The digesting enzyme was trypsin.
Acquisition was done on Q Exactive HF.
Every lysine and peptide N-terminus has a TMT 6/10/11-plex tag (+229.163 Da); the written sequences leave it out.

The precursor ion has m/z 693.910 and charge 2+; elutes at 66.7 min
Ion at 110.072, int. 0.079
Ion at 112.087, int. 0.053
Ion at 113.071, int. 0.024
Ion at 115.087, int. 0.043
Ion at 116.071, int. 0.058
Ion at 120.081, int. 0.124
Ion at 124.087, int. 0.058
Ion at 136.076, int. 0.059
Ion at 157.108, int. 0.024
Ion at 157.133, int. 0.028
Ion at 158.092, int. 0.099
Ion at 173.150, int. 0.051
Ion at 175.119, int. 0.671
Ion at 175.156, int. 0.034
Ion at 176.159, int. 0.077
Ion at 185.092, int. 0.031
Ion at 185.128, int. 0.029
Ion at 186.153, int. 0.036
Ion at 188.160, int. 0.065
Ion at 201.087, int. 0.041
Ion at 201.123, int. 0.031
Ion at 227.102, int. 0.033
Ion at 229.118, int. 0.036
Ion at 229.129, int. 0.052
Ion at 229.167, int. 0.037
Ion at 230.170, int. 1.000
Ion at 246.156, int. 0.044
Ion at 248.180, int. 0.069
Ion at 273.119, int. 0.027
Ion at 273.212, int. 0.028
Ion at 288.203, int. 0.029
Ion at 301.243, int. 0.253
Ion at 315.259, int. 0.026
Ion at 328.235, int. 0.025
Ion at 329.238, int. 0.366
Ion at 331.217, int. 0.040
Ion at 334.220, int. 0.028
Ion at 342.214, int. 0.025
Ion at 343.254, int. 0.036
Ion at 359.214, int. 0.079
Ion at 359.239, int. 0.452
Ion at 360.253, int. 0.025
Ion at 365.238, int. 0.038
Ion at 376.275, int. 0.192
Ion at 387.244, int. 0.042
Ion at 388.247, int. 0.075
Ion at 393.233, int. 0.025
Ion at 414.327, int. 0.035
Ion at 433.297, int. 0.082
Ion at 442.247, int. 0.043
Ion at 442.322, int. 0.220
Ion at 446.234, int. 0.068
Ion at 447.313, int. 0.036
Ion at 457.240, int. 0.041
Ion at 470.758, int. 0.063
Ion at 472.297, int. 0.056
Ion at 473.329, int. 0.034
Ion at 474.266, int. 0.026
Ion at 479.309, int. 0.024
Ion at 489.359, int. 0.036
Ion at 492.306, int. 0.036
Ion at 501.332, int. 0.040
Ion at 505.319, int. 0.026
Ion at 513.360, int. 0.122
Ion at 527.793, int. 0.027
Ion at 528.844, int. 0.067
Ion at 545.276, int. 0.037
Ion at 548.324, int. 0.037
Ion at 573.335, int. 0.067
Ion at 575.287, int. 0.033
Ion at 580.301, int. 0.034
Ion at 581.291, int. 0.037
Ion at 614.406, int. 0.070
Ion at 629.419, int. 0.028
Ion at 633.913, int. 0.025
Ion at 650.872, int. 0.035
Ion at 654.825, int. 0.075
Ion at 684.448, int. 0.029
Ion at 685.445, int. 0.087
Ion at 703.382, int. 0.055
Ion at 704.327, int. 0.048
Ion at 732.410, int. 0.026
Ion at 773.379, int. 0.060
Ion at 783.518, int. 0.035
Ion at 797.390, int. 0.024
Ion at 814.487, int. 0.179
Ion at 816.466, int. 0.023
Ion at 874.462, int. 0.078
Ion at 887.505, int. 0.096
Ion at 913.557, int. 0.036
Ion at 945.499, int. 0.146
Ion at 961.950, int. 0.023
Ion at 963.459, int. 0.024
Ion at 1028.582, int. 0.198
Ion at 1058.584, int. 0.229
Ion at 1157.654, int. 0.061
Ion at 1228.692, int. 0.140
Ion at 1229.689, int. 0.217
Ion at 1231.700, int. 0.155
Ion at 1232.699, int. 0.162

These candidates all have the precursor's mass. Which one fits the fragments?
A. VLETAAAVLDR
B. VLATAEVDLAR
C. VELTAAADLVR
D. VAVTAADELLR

B. In terms of matched b and y ions, the counts are 8 for A, 16 for B, 6 for C and 4 for D.

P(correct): 99%
Ions assigned: {"230.170": "whole tag", "175.119": "y1", "359.239": "y3", "329.238": "b1", "301.243": "a1", "1058.584": "y10", "442.322": "b2", "1028.582": "b8", "814.487": "b6", "945.499": "y9", "513.360": "b3", "158.092": "y1-NH3", "685.445": "b5", "874.462": "y8", "614.406": "b4", "573.335": "y5", "112.087": "imm R-NH3", "229.129": "y2-NH3", "246.156": "y2", "201.087": "int AE", "457.240": "y4-NH3", "913.557": "b7", "229.118": "int EV", "414.327": "a2", "201.123": "int EV-CO", "185.128": "int LA", "157.133": "int LA-CO", "474.266": "y4", "342.214": "y3-NH3", "157.108": "y1-H2O"}